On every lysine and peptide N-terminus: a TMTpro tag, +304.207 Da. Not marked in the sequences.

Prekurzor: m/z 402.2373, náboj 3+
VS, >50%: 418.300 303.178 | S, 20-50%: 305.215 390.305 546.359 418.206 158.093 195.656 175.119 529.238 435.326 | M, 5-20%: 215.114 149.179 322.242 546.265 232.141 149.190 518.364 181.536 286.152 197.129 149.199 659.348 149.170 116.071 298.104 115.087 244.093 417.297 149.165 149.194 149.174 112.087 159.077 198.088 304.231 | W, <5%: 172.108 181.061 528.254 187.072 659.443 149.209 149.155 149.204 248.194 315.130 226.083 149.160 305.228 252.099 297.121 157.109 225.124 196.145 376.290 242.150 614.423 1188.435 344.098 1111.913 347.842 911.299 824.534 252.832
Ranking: {"IQLQDAGR": 0.99}
Modified residues: only the fixed ones | Chemical formula: C45[13C]7H90N14[15N]2O16 | Calculated monoisotopic mass: 1203.6896 Da | Precursor mass error: +0.4 ppm | Intensity explained: 68% | Order not shown by the fragments: none
Annotation:
175.119  y1
232.141  y2
303.178  y3
418.206  y4
546.265  y5
659.348  y6
418.300  b1
546.359  b2
659.443  b3
157.109  y1-18
158.093  y1-17
215.114  y2-17
286.152  y3-17
528.254  y5-18
529.238  y5-17
390.305  a1
518.364  a2
159.077  internal-DA-28
187.072  internal-DA
242.150  internal-QL
244.093  internal-QD
315.130  internal-QDA
112.087  imm(R-17)
305.215  intact tag

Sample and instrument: The biological source of the sample is Mus musculus. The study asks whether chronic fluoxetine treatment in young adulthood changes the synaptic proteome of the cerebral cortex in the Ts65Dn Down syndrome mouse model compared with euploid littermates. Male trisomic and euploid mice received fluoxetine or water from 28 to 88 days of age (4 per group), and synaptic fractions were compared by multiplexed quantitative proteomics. Recorded for this sample: strain: Ts65Dn x B6C3F1 offspring; material: cerebral cortex synaptic fraction; extract: Triton-insoluble synaptic fraction. Proteolysis was carried out with trypsin. Acquired on Orbitrap Fusion.